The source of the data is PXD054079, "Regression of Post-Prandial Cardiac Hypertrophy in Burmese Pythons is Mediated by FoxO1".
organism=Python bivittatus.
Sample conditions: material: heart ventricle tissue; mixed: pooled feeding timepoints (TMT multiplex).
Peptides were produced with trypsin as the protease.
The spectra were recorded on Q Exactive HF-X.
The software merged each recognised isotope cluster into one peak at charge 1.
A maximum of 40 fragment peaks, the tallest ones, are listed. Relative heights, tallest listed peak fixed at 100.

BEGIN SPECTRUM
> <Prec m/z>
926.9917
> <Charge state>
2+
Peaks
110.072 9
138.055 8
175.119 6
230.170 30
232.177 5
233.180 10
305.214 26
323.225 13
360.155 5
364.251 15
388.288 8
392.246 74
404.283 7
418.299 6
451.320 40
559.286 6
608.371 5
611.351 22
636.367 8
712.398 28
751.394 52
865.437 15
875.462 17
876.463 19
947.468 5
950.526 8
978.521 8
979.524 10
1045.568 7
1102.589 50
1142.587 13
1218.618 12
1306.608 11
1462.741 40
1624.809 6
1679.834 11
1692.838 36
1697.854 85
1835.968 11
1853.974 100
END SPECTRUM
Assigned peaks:
451.32,y1 +K(tmtpro)
611.35,y2 +C(cam)
712.40,y3 +T
875.46,y4 +Y
1045.57,y6 +GI
1102.59,y7 +G
392.25,b1 +(tmtpro)-S
636.37,b3 +PF
751.39,b4 +D
865.44,b6 +GG
978.52,b7 +I
364.25,a1
608.37,a3
950.53,a7
360.16,int(PFD)
305.21,whole tag
Possible peptides:
1. (tmtpro)-SPFDGGIYTC(cam)K(tmtpro), probability 0.99
Modifications: a TMTpro tag on the N-terminus, carbamidomethylation on C10 and a TMTpro tag on K11; Calculated mass: 1851.9686 Da; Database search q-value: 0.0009; Taxon: Python bivittatus; Observed mass: 1851.969 Da; Peptide ends: one end was not made by the enzyme